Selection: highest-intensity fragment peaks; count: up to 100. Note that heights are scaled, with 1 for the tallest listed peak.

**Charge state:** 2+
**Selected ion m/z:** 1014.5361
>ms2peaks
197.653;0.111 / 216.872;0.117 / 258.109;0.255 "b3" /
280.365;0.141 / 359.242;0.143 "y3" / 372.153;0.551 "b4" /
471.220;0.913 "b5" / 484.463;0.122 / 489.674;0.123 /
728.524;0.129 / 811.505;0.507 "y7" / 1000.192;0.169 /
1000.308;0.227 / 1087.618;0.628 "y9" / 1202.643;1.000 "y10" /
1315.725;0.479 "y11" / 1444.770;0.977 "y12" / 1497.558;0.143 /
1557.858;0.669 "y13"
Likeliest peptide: (fo)-TGANVIEIDFEPLLELAR
Certainty: 0.85
Alternatives: something else (confidence 0.15)
Formula: C91H146N22O30; Explained intensity: 83%; Cleavages seen: 9 of 17; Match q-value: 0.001; Protein match: Urea amidolyase (DUR1,2, P32528); Protein's organism: Saccharomyces cerevisiae; Precursor neutral mass: 2027.058 Da; Order not fixed by the main ion series: T1-A3, F10-E11, P12-E15, L16-R18

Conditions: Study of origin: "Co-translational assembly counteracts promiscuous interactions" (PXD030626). The biological material was derived from Saccharomyces cerevisiae. Experimental condition: material: affinity pull-down eluate. Enzymatic digestion was performed using trypsin. Instrument = Orbitrap Fusion Lumos. Charge deconvolution was applied to those fragments whose charge was readable.